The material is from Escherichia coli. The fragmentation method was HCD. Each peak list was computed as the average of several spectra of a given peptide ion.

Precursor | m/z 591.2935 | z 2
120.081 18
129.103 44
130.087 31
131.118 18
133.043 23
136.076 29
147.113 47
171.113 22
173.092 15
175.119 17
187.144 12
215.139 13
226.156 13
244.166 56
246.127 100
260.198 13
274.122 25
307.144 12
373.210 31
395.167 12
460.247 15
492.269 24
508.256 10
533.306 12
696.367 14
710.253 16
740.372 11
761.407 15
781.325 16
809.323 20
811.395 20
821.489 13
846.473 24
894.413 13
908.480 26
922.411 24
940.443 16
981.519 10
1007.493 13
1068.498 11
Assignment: LGAEDYSTVAR (prob. 0.99)
Mods: none
Monoisotopic mass: 1180.5724 Da
Residues the ladder does not order: S7-A10
Labelled peaks: 136.076 immonium Y, 171.113 b2, 175.119 y1, 533.306 y5, 696.367 y6, 811.395 y7, 940.443 y8, 1068.498 y10